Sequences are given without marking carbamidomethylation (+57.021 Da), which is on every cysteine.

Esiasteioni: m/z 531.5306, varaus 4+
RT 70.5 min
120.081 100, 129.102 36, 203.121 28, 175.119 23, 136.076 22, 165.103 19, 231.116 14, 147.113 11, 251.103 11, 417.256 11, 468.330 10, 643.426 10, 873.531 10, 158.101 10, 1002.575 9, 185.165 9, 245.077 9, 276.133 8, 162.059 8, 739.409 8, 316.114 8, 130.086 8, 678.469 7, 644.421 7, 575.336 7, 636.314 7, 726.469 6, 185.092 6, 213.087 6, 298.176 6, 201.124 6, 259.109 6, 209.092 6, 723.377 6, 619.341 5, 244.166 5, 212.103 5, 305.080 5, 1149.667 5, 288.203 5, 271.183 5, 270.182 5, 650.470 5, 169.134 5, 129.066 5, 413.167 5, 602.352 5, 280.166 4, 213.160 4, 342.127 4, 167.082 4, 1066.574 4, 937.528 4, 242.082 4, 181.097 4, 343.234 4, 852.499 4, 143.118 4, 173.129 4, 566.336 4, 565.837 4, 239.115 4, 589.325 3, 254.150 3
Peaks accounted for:
- immonium F, 120.08
- y(1)+, 175.12
- y(3)+, 417.26
- y(5)+, 643.43
- y(7)-CH4SO+, 873.53
- y(8)-CH4SO+, 1002.58
- b(2)+, 276.13
- int DEA, 316.11
- b(2)-NH3+, 259.11
- int PDEA, 413.17
- int PDE, 342.13
- y(8)+, 1066.57
- y(7)+, 937.53
- y(9)-NH3++, 589.33
Likeliest peptide: FQQPDEALKEFM[+15.9949]LLNKR (prob. 0.90)
Modifications: oxidation on M12
Calculated mass: 2122.0881 Da
Precursor error: +2.4 ppm
Bonds covered: 6 of 16
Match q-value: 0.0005
Protein's organism: Treponema denticola

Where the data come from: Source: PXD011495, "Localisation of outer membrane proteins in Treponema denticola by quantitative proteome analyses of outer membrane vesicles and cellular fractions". Organism(s): Treponema denticola ATCC 35405. Sample conditions: strain: ATCC 35405. Digested with trypsin. Fragmentation was carried out by HCD, with Q Exactive as the instrument.